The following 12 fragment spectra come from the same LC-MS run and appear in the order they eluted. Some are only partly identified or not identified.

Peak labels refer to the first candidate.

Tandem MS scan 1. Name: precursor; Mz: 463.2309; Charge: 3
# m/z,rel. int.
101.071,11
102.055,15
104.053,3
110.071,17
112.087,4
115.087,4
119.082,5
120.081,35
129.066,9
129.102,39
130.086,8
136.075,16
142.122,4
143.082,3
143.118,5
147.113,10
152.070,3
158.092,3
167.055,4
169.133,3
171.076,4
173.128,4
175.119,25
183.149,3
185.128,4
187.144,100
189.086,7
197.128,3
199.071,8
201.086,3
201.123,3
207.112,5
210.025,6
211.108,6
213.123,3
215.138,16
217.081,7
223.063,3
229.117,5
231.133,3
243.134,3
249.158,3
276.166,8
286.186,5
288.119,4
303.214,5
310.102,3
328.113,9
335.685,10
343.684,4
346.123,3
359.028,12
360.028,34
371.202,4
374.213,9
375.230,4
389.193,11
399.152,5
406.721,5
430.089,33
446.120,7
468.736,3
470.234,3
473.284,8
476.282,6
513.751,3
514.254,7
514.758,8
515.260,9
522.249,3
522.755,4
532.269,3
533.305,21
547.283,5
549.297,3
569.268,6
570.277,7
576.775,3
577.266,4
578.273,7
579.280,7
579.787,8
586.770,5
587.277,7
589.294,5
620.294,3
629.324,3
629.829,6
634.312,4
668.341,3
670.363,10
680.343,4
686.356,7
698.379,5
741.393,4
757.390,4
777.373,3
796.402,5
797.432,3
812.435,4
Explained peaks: none
Proposed peptide: no confident match

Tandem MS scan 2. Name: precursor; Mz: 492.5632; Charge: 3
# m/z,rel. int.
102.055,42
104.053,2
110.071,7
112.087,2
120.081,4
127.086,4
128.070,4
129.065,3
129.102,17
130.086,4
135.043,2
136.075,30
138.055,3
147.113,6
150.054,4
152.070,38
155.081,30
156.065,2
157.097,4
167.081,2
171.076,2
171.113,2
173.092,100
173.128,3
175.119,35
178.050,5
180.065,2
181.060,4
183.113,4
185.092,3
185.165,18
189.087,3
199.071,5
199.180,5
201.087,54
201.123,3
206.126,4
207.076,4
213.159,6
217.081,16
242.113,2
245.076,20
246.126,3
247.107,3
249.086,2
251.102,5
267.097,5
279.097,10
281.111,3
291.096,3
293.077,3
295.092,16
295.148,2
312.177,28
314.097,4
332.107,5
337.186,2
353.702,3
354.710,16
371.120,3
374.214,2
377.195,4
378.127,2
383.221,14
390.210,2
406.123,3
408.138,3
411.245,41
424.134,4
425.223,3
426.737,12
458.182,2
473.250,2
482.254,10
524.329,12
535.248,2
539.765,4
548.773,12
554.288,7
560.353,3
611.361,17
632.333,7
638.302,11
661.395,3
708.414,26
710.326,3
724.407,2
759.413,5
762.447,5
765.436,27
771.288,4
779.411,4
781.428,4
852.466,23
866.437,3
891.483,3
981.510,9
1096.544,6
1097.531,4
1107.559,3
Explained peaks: none
Proposed peptide: unidentified

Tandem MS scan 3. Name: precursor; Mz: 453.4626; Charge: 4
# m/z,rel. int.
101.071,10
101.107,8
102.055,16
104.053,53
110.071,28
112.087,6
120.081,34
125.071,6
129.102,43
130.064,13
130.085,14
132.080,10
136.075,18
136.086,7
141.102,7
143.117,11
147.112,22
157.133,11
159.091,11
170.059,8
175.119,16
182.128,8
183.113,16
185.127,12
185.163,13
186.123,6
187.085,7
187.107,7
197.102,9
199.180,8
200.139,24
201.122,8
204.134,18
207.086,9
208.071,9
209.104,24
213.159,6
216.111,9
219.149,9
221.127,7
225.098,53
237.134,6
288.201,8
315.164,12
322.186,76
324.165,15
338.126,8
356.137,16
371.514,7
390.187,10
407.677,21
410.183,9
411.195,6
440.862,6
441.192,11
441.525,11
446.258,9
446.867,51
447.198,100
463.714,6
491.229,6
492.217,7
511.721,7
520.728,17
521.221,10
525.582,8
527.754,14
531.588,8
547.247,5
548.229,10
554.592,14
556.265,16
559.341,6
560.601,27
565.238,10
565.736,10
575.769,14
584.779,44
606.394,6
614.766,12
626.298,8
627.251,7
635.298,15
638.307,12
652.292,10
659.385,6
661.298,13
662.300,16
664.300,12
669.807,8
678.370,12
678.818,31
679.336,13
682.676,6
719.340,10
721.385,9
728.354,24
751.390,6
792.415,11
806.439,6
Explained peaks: immonium K at 101.107; immonium E at 102.055; immonium M at 104.053; immonium H at 110.071; y1-H2O at 129.102; y1-NH3 at 130.085; y1 at 147.112; y2-H2O at 186.123; y2-NH3 at 187.107; y2 at 204.134; y3-H2O at 315.164; int SHV at 324.165; b3-H2O at 338.126; b3 at 356.137; b9++ at 407.677; int SHVS at 411.195; y4 at 446.258; y10++ at 527.754; y16+++ at 531.588; y11++ at 556.265; y5 at 559.341; y17+++ at 560.601; y12-H2O++ at 575.769; y12++ at 584.779; y13-H2O++ at 626.298; y13++ at 635.298; y14-H2O++ at 669.807; y14++ at 678.818; y15-H2O++ at 719.340; y15++ at 728.354
Proposed peptide: MSHVSTGGGASLELLEGK plus a calcium ion in place of two protons (+37.947 Da), site not determined - strong
Protein match: Phosphoglycerate kinase (AXG93_1543s1030, A0A176VXE6)
Location: 470-487

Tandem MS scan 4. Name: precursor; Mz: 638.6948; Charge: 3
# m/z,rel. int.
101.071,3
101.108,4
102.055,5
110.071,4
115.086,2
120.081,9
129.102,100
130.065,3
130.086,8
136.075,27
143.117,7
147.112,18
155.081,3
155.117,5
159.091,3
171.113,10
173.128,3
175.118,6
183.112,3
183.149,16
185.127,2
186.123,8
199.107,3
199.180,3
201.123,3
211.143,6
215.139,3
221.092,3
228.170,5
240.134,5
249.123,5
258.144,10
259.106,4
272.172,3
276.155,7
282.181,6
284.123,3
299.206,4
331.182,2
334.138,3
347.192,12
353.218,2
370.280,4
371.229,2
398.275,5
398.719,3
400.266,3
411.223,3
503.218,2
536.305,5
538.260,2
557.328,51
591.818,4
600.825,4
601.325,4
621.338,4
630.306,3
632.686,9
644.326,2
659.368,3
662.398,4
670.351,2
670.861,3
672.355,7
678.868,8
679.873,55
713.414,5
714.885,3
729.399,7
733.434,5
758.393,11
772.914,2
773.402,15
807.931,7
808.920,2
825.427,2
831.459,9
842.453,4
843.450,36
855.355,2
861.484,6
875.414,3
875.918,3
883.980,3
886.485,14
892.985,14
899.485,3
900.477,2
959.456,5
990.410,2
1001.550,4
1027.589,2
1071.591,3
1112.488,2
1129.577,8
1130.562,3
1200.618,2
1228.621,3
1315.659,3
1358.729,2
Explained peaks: a1 at 101.108; immonium E at 102.055; y1-H2O at 129.102; y1-NH3 at 130.086; int VA-CO at 143.117; y1 at 147.112; int VA at 171.113; int SL-CO at 173.128; int SL-H2O at 183.112; int LA at 185.127; int GK at 186.123; int SL at 201.123; b2-NH3 at 211.143; int LT at 215.139; b2 at 228.170; y2-H2O at 258.144; y2 at 276.155; b3-NH3 at 282.181; b3 at 299.206; y3 at 347.192; a4 at 370.280; int AVSL at 371.229; b4 at 398.275; int PLAE at 411.223; y10++ at 536.305; y5 at 557.328; y11-H2O++ at 591.818; y11++ at 600.825; y11++ isotope at 601.325; precursor-NH3+++ at 632.686; b13-NH3++ at 670.351; y6 at 672.355; b13++ at 678.868; b7 at 713.414; y13++ at 714.885; y14++ at 758.393; y7 at 773.402; y15++ at 807.931; b8-NH3 at 825.427; b8 at 842.453; y16++ at 843.450; b17++ at 883.980; y8 at 886.485; y17++ at 892.985; b9 at 899.485; y12 at 1315.659
Proposed peptide: KVAVSLDEGKLTDPLAEK picked at isotope +1 - very strong
Calculated monoisotopic mass: 1912.0517 Da

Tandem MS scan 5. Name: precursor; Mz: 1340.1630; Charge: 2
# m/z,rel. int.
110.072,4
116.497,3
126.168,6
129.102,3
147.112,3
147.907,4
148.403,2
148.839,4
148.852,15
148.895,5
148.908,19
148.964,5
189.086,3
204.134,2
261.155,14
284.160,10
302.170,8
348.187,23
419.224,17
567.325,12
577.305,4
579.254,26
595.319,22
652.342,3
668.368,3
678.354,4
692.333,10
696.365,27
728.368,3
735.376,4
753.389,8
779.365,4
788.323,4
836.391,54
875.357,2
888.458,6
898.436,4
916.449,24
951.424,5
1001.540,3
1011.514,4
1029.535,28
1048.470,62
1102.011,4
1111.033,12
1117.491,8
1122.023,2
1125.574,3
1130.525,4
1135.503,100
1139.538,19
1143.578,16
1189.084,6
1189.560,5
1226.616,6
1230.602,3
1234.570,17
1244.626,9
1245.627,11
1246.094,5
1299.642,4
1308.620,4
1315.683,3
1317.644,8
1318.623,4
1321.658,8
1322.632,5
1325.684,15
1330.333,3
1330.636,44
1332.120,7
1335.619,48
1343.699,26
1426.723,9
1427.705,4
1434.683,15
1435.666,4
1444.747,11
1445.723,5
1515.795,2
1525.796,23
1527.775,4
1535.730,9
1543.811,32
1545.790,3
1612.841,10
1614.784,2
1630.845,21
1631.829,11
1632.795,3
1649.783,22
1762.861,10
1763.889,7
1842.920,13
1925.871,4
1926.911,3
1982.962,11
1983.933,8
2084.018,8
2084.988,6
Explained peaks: immonium H at 110.072; y1-H2O at 129.102; y1 at 147.112; b2 at 189.086; y2 at 204.134; y3 at 261.155; b3-H2O at 284.160; b3 at 302.170; y4 at 348.187; y5 at 419.224; a6 at 567.325; b6-H2O at 577.305; y6 at 579.254; b6 at 595.319; a7 at 668.368; b7-H2O at 678.354; y7 at 692.333; b7 at 696.365; b8-H2O at 735.376; b8 at 753.389; y8 at 779.365; y9 at 836.391; a9 at 888.458; b9-H2O at 898.436; b9 at 916.449; y10 at 951.424; a10 at 1001.540; b10-H2O at 1011.514; b10 at 1029.535; y11 at 1048.470; y22++ at 1111.033; y12-H2O at 1117.491; b22-NH3++ at 1122.023; b11-H2O at 1125.574; y23-H2O++ at 1130.525; y12 at 1135.503; y23++ at 1139.538; b11 at 1143.578; y24++ at 1189.084; b12-H2O at 1226.616; y13 at 1234.570; b12 at 1244.626; y25++ at 1245.627; b13-H2O at 1325.684; precursor-H2O++ at 1330.636; y14 at 1335.619; b13 at 1343.699; b14-H2O at 1426.723; b14-NH3 at 1427.705; y15 at 1434.683; b14 at 1444.747; b15-H2O at 1525.796; y16 at 1535.730; b15 at 1543.811; b16-H2O at 1612.841; b16 at 1630.845; y17 at 1649.783; y18 at 1762.861; b18 at 1842.920; y20 at 1982.962
Proposed peptide: TSLVGHTGYINTVTVSPDGSLC[Carbamidomethyl]ASGGK picked at isotope +1 - very strong
Calculated monoisotopic mass: 2677.3017 Da
Protein match: Uncharacterized protein (AXG93_3096s1080, A0A176W725)
Location: 187-213

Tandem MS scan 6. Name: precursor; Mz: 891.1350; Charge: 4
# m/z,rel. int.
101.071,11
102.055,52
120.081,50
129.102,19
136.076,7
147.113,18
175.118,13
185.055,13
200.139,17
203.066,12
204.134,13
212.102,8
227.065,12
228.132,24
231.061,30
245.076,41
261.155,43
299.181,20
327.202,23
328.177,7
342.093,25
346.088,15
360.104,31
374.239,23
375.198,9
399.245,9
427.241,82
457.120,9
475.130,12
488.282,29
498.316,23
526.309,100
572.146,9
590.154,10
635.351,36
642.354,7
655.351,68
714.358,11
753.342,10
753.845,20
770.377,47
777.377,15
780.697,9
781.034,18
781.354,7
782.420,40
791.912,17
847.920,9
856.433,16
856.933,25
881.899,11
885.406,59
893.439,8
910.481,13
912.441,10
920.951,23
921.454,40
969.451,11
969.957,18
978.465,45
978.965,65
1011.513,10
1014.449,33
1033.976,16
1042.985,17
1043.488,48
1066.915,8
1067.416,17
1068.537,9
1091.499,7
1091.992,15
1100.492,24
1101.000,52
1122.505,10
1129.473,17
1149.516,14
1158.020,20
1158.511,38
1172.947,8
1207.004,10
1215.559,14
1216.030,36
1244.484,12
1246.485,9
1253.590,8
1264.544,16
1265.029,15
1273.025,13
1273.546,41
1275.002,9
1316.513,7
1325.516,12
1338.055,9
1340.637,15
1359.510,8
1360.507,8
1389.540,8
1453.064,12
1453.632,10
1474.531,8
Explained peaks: immonium Q at 101.071; immonium E at 102.055; immonium F at 120.081; y1-H2O at 129.102; y1 at 147.113; int QV-CO at 200.139; int DD-CO at 203.066; y2 at 204.134; int ED-H2O at 227.065; int QV at 228.132; int DD at 231.061; int ED at 245.076; y3 at 261.155; b3 at 299.181; b6++ at 328.177; int EDD-H2O at 342.093; int DDD at 346.088; int EDD at 360.104; y4 at 374.239; a4 at 399.245; b4 at 427.241; int DDED at 475.130; y5 at 488.282; a5 at 498.316; b5 at 526.309; y6 at 635.351; b6 at 655.351; y13++ at 714.358; b7-NH3 at 753.342; b7 at 770.377; y7 at 782.420; y15-H2O++ at 847.920; y15++ at 856.933; b8 at 885.406; y8-NH3 at 893.439; y8 at 910.481; y16-H2O++ at 912.441; y16++ at 921.454; y17-H2O++ at 969.957; y17++ at 978.965; y9 at 1011.513; b9 at 1014.449; y18++ at 1043.488; b18++ at 1066.915; b18++ isotope at 1067.416; y10 at 1068.537; y19-H2O++ at 1091.992; y19++ at 1101.000; b10 at 1129.473; y20-H2O++ at 1149.516; y20++ at 1158.511; b20++ at 1172.947; y21-H2O++ at 1207.004; y21++ at 1216.030; b11 at 1244.484; b21++ at 1246.485; y22-H2O++ at 1264.544; y22-NH3++ at 1265.029; y22++ at 1273.546; b22++ at 1275.002; b23-H2O++ at 1316.513; b23++ at 1325.516; y23++ at 1338.055; b12 at 1359.510; b12 isotope at 1360.507; b24++ at 1389.540; y25++ at 1453.064; b13 at 1474.531
Proposed peptide: RAAQVEDDEDDDDEDEERPN[Deamidated]FGTQFFNLGGK picked at isotope +2 - moderate; RAAQVEDDEDDDDEDEERPNFGTQFFNLGGK picked at isotope +3 - very weak
Protein match: NAD(P)-binding domain-containing protein (AXG93_960s1210, A0A176VIE5)
Location: 114-144

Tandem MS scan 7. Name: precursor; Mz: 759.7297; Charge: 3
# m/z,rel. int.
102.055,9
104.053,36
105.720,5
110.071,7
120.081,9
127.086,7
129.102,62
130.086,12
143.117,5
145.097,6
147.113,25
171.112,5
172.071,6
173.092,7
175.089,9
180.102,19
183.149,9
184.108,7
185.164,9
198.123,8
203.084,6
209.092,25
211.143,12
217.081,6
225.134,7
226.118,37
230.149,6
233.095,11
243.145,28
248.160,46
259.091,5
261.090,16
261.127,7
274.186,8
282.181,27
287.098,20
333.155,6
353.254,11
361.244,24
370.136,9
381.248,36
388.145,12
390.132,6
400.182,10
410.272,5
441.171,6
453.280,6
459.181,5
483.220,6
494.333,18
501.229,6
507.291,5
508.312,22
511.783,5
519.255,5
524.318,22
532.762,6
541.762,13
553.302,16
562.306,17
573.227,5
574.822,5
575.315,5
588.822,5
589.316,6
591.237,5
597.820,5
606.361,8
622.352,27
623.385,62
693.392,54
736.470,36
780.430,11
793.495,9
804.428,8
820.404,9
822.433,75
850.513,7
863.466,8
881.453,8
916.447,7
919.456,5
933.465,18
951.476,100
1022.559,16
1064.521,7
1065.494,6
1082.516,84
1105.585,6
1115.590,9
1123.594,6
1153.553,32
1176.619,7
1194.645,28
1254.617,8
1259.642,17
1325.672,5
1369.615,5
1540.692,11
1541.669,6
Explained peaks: immonium E at 102.055; immonium M at 104.053; immonium F at 120.081; y1-H2O at 129.102; y1-NH3 at 130.086; int AV-CO at 143.117; int TA-CO at 145.097; y1 at 147.113; int AV at 171.112; int GGG at 172.071; int TA at 173.092; int AM-CO at 175.089; int PL-CO at 183.149; int AM at 203.084; int PL at 211.143; int DT at 217.081; b2-H2O at 225.134; b2-NH3 at 226.118; y2-H2O at 230.149; int ME-CO at 233.095; b2 at 243.145; y2 at 248.160; int EE at 259.091; int ME at 261.090; int PLA at 282.181; int GGGD at 287.098; int ANF at 333.155; y3 at 361.244; int PLAV at 381.248; int MEE at 390.132; int KPLA at 410.272; b4 at 453.280; int PLAVI at 494.333; b5-NH3 at 507.291; y4 at 508.312; b11++ at 511.783; b5 at 524.318; y9-H2O++ at 532.762; y9++ at 541.762; b12-H2O++ at 553.302; b12++ at 562.306; b13-H2O++ at 588.822; b13-NH3++ at 589.316; b13++ at 597.820; b6-NH3 at 606.361; y5 at 622.352; b6 at 623.385; y6 at 693.392; b7 at 736.470; b8 at 793.495; y7-H2O at 804.428; y7 at 822.433; b9 at 850.513; y8-H2O at 933.465; y8 at 951.476; b11 at 1022.559; y9-NH3 at 1065.494; y9 at 1082.516; y10 at 1153.553; b13 at 1194.645; y12 at 1369.615; y15 at 1540.692
Proposed peptide: NKPLAVIGGGDTAMEEANFLTK picked at isotope +1 - strong
Calculated monoisotopic mass: 2275.1518 Da

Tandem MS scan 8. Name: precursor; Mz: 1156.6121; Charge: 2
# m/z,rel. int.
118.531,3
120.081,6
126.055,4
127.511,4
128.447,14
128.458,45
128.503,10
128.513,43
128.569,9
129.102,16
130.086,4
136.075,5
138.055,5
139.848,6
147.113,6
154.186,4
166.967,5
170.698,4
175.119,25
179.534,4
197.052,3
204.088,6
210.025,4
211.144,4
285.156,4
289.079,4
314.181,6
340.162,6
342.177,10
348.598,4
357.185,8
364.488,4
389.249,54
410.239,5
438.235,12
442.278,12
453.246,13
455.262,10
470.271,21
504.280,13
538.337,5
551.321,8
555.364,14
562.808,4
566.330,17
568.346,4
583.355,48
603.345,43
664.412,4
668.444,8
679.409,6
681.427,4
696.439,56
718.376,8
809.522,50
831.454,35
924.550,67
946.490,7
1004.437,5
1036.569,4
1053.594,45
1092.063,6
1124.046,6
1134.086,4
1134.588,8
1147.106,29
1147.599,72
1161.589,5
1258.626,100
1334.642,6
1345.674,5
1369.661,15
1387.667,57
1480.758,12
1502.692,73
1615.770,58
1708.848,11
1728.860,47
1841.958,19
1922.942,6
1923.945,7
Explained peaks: y1 at 175.119; int GNL at 285.156; b4-NH3 at 340.162; int GGNL at 342.177; b4 at 357.185; y3 at 389.249; a5 at 442.278; b5-NH3 at 453.246; b5 at 470.271; y4 at 504.280; a6 at 555.364; b6-NH3 at 566.330; b6 at 583.355; y5 at 603.345; a7 at 668.444; b7-NH3 at 679.409; b7 at 696.439; y6 at 718.376; b8 at 809.522; y7 at 831.454; b9 at 924.550; y8 at 946.490; b10-NH3 at 1036.569; b10 at 1053.594; y20++ at 1092.063; precursor-H2O++ at 1147.106; precursor-NH3++ at 1147.599; y11 at 1258.626; y12-H2O at 1369.661; y12 at 1387.667; b14 at 1480.758; y13 at 1502.692; y14 at 1615.770; y15 at 1728.860; y16 at 1841.958
Proposed peptide: KGGNLLLLDEPTNDLDVDTLR picked at isotope +1 - very strong
Calculated monoisotopic mass: 2310.2067 Da
Protein match: ABC transporter domain-containing protein (AXG93_531s1170, A0A176VP08)
Location: 563-583

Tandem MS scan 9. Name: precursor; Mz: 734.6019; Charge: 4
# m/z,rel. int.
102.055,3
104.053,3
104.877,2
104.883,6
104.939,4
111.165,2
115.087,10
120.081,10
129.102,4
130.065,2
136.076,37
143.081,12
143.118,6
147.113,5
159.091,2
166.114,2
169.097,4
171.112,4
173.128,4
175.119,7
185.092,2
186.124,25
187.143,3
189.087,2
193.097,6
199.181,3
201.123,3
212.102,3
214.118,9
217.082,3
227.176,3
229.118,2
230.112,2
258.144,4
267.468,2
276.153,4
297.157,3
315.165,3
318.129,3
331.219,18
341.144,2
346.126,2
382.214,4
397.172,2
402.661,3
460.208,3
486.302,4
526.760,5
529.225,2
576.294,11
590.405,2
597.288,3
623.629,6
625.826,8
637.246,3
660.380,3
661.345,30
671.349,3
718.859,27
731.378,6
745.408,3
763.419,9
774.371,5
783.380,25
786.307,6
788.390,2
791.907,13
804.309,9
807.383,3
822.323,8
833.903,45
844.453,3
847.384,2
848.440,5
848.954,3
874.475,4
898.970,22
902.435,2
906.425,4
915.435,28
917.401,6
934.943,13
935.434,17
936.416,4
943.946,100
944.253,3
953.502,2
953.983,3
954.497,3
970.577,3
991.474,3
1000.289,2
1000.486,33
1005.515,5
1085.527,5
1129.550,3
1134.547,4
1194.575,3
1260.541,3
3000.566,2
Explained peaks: immonium E at 102.055; immonium M at 104.053; a2 at 115.087; immonium F at 120.081; immonium Y at 136.076; b2 at 143.081; int GI-CO at 143.118; y2++ at 166.114; int GI at 171.112; y1 at 175.119; int TS at 189.087; int IL-CO at 199.181; b3-H2O at 212.102; int SE at 217.082; int IL at 227.176; b3 at 230.112; int SGI at 258.144; int SET at 318.129; y2 at 331.219; b4-H2O at 341.144; int TED at 346.126; y6++ at 382.214; b5 at 460.208; y9++ at 526.760; b6-H2O at 529.225; y10++ at 576.294; y11++ at 625.826; y12++ at 661.345; y13++ at 718.859; y6-H2O at 745.408; y6 at 763.419; y14-H2O++ at 774.371; y14++ at 783.380; b9 at 822.323; y15++ at 833.903; y25+++ at 902.435; y16-H2O++ at 906.425; y16++ at 915.435; b10-H2O at 917.401; y17-H2O++ at 934.943; y17-NH3++ at 935.434; y17++ at 943.946; y18-H2O++ at 991.474; y18++ at 1000.486; y10-NH3 at 1134.547; y22++ at 1194.575
Proposed peptide: AASETSMSGILGYTEDAVVSSDFIGDRR picked at isotope +1 - very strong
Calculated monoisotopic mass: 2933.3713 Da
Protein match: Glyceraldehyde-3-phosphate dehydrogenase (AXG93_4666s1030, A0A176W3A2)
Location: 356-383

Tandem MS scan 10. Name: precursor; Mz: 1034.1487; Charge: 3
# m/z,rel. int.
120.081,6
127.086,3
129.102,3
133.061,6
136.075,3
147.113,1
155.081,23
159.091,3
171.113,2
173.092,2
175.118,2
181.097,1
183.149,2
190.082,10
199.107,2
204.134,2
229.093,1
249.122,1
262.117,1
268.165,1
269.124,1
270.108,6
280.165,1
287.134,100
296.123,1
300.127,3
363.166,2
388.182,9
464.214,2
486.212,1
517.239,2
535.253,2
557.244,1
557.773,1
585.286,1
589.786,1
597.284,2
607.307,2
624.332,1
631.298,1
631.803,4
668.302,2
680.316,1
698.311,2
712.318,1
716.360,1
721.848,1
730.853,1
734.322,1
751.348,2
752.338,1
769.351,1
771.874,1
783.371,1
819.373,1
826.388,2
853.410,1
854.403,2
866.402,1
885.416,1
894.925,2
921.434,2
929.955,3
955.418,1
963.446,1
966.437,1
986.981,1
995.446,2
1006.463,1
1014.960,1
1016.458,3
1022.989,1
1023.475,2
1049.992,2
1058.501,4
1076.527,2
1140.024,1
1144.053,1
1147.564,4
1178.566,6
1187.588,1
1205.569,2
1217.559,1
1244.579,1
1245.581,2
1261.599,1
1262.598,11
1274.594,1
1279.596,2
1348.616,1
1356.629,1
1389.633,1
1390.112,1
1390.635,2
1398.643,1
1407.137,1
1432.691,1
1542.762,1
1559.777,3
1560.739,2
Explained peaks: immonium F at 120.081; a2 at 127.086; y1 at 133.061; immonium Y at 136.075; b2 at 155.081; immonium W at 159.091; int PT-CO at 171.113; int AT at 173.092; int PT-H2O at 181.097; y2 at 190.082; int PT at 199.107; int NN at 229.093; int FT at 249.122; b3 at 268.165; y3-H2O at 269.124; y3-NH3 at 270.108; y3 at 287.134; int NNA at 300.127; y4 at 388.182; y5-H2O at 517.239; y5 at 535.253; b6-NH3 at 607.307; b6 at 624.332; b12++ at 631.803; b14-H2O++ at 721.848; b14++ at 730.853; b15-NH3++ at 771.874; b8 at 826.388; b17-H2O++ at 885.416; b18-NH3++ at 921.434; b18++ at 929.955; b9 at 963.446; b19++ at 1022.989; b20-NH3++ at 1049.992; b20++ at 1058.501; b10 at 1076.527; b21++ at 1140.024; b11 at 1147.564; b23-NH3++ at 1217.559; b12-H2O at 1244.579; b12-NH3 at 1245.581; b12 at 1262.598; b24-H2O++ at 1274.594; b25-NH3++ at 1348.616; b26-H2O++ at 1398.643; b15 at 1559.777
Proposed peptide: GPIENLSDHLADPTVNNAWAYATN[Deamidated]FTPGN - weak; GPIENLSDHLADPTVNNAWAYATNFTPGN picked at isotope +1 - very weak

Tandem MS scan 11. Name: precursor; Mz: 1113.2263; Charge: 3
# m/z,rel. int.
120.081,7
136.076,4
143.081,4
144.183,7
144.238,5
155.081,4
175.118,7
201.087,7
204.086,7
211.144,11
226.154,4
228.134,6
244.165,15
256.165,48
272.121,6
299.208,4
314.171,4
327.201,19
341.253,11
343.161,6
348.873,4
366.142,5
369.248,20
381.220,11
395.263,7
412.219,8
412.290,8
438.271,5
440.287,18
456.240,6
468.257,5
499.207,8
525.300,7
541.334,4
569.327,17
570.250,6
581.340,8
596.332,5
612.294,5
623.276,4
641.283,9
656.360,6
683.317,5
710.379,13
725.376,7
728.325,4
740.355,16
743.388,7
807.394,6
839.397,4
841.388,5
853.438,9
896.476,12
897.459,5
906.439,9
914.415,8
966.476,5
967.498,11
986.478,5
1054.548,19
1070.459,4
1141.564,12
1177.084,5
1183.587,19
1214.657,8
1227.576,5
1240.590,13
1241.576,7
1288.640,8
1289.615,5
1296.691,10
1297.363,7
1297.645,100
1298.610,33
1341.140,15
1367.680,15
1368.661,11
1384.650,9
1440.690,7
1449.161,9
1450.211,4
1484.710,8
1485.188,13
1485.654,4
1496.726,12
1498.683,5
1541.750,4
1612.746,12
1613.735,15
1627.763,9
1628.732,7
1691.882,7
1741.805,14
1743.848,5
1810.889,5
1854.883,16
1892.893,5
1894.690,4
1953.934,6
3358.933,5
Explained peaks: b2 at 143.081; int PG at 155.081; int AE at 201.087; y2-H2O at 226.154; int IN at 228.134; y2 at 244.165; b3 at 256.165; int SSP at 272.121; int LAE at 314.171; int VIN at 327.201; a4 at 341.253; b4 at 369.248; y3 at 381.220; a5 at 412.290; b5 at 440.287; y4 at 468.257; a6 at 541.334; b6 at 569.327; y5 at 581.340; b7 at 656.360; y6 at 710.379; b8-H2O at 725.376; y14-NH3++ at 740.355; b8 at 743.388; y8 at 896.476; b10 at 897.459; b11-H2O at 966.476; y10 at 1054.548; y22++ at 1141.564; y23++ at 1177.084; y11 at 1183.587; y25-NH3++ at 1240.590; b14 at 1241.576; y26-H2O++ at 1288.640; y12 at 1296.691; y26++ at 1297.645; y27++ at 1341.140; y28++ at 1384.650; y29-NH3++ at 1440.690; y30++ at 1484.710; b19-H2O at 1691.882
Proposed peptide: AALLAESSPGSAGEAAVINMEALESASVELSHPK picked at isotope +1 - very strong
Calculated monoisotopic mass: 3335.6555 Da
Protein match: Elongation factor Ts, mitochondrial (EFTS, A0A176VFG1)
Location: 138-171

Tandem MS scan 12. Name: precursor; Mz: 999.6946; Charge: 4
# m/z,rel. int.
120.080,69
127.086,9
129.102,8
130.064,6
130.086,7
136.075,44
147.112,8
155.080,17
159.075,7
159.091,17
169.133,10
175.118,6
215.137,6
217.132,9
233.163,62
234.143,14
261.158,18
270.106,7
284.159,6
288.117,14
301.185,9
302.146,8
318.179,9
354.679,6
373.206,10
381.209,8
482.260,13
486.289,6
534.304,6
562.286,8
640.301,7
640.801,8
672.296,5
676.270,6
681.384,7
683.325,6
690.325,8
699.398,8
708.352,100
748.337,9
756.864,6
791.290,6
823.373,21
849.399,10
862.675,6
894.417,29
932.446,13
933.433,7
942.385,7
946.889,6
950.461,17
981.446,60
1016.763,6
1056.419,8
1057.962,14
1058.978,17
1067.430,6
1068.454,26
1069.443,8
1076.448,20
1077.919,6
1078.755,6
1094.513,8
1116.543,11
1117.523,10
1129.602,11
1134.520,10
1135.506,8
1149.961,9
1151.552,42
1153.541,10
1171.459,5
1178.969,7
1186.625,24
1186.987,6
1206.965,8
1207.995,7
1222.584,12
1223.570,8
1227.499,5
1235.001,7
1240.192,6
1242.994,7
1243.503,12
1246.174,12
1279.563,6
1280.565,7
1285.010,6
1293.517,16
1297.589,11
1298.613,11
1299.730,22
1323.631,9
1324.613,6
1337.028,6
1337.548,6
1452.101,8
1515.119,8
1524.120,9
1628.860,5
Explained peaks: immonium F at 120.080; int GP-CO at 127.086; y1-H2O at 129.102; y1-NH3 at 130.086; immonium Y at 136.075; y1 at 147.112; int GP at 155.080; int TG at 159.075; immonium W at 159.091; int LT at 215.137; a2 at 233.163; y2 at 234.143; b2 at 261.158; int SEA-H2O at 270.106; int SEA at 288.117; int GPF at 302.146; b3 at 318.179; y6++ at 354.679; y3 at 381.209; y4 at 482.260; int PSYLT at 562.286; y6 at 708.352; y7 at 823.373; b8 at 849.399; y8 at 894.417; b9-H2O at 932.446; b9 at 950.461; y9 at 981.446; y20-H2O++ at 1067.430; y20++ at 1076.448; y10 at 1094.513; b11-H2O at 1116.543; y11-NH3 at 1134.520; y21++ at 1149.961; y11 at 1151.552; y12 at 1222.584; y23++ at 1242.994; y23++ isotope at 1243.503; y24-NH3++ at 1285.010; y24++ at 1293.517; b12 at 1297.589; y13 at 1323.631; y28-NH3++ at 1515.119
Proposed peptide: FLGPFSEATPSYLTGEFPGDYGWDTAGLSADPETFSK with a calcium ion in place of two protons (+37.947 Da); the site is not settled - strong
Protein match: Chlorophyll a-b binding protein, chloroplastic (AXG93_2886s1110, A0A176WMR9)
Location: 59-95

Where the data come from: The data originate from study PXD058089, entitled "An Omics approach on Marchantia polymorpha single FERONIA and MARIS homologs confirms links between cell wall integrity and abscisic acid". Taxon: Marchantia polymorpha. Conditions of this sample: run type: fraction series; material: thallus with rhizoids; pooled conditions: Tak-1, Tak-2, Mpfer-1, Mpmri-1; extract: strong cation exchange fractionation; fraction: SCX fraction 8. Cleaved with trypsin. MS instrument: Q Exactive Plus | fragmentation: HCD.